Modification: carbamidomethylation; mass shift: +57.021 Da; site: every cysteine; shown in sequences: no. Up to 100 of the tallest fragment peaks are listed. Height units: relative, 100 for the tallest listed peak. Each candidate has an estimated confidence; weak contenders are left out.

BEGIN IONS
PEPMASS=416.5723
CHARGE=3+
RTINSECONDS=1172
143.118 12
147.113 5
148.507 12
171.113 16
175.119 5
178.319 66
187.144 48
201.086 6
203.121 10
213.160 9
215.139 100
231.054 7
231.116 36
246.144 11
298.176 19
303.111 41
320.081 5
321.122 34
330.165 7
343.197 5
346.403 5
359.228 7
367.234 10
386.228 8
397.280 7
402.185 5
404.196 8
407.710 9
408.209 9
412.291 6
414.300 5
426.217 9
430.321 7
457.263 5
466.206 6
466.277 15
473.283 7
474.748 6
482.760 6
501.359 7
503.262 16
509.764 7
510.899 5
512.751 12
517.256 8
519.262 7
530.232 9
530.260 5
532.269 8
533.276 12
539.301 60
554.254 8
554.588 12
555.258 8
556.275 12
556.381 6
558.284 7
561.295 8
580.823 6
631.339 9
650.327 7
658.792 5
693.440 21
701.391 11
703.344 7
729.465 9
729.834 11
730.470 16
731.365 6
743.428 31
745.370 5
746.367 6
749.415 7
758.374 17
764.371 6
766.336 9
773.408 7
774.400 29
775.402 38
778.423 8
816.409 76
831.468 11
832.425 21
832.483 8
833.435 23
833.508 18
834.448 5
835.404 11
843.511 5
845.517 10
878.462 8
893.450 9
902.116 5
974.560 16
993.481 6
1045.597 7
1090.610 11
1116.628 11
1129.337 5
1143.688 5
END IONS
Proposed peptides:
1) AVLLAAHHYPR | low, 50%
2) AVLIAAHHYPR | low, 50%
Peak identities (first sequence): 143.118 -> a2+; 171.113 -> b2+; 175.119 -> y1+; 397.280 -> b4+; 426.217 -> y7++; 474.748 -> z8++; 482.760 -> y8++; 539.301 -> y9++; 556.275 -> z4+; 556.381 -> c6+; 580.823 -> z10++; 693.440 -> c7+; 764.371 -> z6+; 835.404 -> z7+; 1090.610 -> c10+

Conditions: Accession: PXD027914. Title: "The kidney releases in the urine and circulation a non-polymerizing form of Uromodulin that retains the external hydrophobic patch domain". Conditions of this sample: organism: Homo sapiens; method: Orbitrap Fusion Lumos, trypsin digest, EThcD. Enzymatic digestion was performed using trypsin. Tandem mass spectra were obtained by EThcD.